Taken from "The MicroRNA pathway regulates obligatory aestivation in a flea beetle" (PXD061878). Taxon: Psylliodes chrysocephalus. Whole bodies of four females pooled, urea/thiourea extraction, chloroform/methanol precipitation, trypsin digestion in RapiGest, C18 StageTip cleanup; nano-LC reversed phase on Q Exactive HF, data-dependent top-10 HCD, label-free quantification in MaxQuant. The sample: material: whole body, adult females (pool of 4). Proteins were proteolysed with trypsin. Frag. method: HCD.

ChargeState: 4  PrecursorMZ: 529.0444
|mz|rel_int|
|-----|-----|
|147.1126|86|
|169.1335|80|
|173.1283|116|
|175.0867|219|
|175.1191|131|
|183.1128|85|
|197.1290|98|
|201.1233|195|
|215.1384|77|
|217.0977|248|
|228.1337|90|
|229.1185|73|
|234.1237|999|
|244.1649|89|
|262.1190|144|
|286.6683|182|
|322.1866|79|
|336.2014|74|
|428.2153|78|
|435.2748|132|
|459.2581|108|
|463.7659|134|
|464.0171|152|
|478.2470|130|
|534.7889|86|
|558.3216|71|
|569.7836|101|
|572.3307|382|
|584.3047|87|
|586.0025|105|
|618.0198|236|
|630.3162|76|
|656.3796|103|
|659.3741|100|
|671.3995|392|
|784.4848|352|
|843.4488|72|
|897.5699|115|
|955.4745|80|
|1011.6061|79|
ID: NFPSDKITQANILVHIFR (99%)
Mods: none
Formula: C97H153N27O26
Theoretical neutral mass: 2112.1480 Da
Share of listed intensity explained: 65%
Protein match: Uncharacterized protein (PSYICH_LOCUS1702, A0A9P0CBI3)
Residues: 91-108
Organism: Psylliodes chrysocephalus
Fragment assignments: 175.1191 -> y(1), 197.1290 -> internal IT-H2O, 215.1384 -> internal IT, 228.1337 -> internal NI, 234.1237 -> a(2), 262.1190 -> b(2), 286.6683 -> y(4)^2+, 322.1866 -> y(2), 336.2014 -> y(5)^2+, 428.2153 -> internal PSDK, 435.2748 -> y(3), 463.7659 -> y(16)^4+, 464.0171 -> y(16)^4+ iso1, 572.3307 -> y(4), 618.0198 -> y(16)^3+, 656.3796 -> y(11)^2+, 671.3995 -> y(5), 784.4848 -> y(6), 897.5699 -> y(7), 1011.6061 -> y(8)